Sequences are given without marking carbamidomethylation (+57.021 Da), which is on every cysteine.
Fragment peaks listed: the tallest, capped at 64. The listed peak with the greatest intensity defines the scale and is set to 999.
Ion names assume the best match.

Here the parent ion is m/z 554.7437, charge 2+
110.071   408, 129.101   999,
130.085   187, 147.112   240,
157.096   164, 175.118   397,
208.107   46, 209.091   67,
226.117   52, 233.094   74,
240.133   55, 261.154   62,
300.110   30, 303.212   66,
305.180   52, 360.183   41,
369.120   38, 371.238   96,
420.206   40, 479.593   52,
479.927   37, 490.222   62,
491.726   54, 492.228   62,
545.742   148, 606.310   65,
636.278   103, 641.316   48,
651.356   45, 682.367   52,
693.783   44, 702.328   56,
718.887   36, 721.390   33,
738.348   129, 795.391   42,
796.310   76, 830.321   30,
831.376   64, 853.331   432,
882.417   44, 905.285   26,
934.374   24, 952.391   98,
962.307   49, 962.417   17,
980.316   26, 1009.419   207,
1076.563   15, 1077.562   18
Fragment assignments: a2 (129.101), y8 (853.331), y1 (147.112), y10 (1009.419), y1-17 (130.085), b2 (157.096), p-18^2+ (545.742), y6 (636.278), y9 (952.391), y7 (796.310), y3 (305.180), y4 (420.206)
Peptide: VGVGCSEDASK (very strong)
Elemental formula: C43H73N13O19S; Precursor mass error: -12.4 ppm; Share of listed intensity explained: 52%; Bond coverage: 8 of 10; Organism: Homo sapiens; Observed mass: 1107.473 Da

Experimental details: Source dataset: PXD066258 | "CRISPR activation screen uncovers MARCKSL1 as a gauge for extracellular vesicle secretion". The sample material stems from Homo sapiens. Peptides were produced with trypsin as the protease. The fragments were produced by HCD.